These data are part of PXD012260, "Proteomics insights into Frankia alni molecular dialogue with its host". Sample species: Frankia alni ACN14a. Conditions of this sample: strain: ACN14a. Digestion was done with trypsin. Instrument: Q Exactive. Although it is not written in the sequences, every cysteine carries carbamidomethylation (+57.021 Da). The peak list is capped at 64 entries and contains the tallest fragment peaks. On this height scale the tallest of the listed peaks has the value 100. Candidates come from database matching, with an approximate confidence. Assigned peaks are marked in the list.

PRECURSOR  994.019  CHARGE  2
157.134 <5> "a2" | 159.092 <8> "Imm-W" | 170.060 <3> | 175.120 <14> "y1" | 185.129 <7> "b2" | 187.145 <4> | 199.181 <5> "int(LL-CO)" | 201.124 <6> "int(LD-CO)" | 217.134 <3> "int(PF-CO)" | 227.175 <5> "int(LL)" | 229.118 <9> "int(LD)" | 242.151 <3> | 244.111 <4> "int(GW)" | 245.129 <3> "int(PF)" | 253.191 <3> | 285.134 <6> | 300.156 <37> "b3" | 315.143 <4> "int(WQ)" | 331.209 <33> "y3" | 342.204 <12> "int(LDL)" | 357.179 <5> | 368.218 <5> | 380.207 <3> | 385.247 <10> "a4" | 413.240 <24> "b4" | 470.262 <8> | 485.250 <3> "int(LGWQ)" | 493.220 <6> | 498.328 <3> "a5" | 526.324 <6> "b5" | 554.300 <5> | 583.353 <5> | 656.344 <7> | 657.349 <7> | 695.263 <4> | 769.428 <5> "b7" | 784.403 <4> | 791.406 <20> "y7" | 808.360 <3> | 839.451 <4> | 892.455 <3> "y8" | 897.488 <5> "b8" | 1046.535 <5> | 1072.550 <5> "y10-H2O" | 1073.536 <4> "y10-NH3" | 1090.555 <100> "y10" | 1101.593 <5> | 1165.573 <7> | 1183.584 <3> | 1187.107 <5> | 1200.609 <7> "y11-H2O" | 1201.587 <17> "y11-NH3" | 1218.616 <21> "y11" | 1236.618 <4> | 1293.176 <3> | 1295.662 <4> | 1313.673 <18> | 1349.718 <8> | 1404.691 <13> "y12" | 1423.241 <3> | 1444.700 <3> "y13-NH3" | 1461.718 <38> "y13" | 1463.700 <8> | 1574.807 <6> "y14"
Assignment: ALDLLGWQPTTPFTDGVR [very strong]
Elemental formula: C91H139N23O27
Calculated mass: 1986.0211 Da
Bonds covered: 11 of 17
Observed mass: 1986.023 Da
Residues the ladder does not order: A1-L2, P9-T10, P12-D15, G16-V17